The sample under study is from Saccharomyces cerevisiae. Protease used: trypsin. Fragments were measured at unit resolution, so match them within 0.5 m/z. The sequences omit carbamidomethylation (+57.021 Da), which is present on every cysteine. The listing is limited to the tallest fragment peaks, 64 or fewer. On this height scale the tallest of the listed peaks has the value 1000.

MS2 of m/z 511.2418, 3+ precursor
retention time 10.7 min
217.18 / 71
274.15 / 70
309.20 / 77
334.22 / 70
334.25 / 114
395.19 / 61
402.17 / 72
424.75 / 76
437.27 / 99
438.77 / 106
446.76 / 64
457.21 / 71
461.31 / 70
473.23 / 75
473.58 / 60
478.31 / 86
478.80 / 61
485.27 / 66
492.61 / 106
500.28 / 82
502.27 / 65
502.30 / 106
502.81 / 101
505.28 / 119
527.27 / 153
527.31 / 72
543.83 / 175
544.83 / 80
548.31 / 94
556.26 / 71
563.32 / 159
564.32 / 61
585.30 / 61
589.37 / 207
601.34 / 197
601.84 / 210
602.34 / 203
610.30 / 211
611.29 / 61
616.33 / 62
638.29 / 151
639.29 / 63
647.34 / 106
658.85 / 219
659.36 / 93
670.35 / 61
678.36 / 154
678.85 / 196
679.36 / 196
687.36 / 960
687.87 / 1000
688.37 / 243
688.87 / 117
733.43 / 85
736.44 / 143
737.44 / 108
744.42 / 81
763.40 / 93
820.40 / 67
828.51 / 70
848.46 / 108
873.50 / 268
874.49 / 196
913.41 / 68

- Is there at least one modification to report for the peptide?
  No, none.

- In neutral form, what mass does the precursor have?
  1530.704 Da, calculated as (m/z − 1.00728) × 3.

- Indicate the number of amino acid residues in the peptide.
  14 residues long.

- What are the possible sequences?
  GTGDDNVHFQNSLK (prob. 99%)

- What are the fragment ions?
  y12++ = 687.36, y7+ = 873.50, y11++ = 658.85, y5+ = 589.37, y10++ = 601.34, y9++ = 543.83, b10-H2O++ = 527.27, y6+ = 736.44, precursor-H2O+++ = 505.28, y13+++ = 492.61, y7++ = 437.27, b7+ = 659.36, y4+ = 461.31

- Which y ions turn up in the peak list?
  y4, y5, y6, y7, y9, y10, y11, y12 and y13.

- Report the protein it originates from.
  Dipeptidyl aminopeptidase B (DAP2, P18962), residues 753 to 766.

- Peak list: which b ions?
  b7.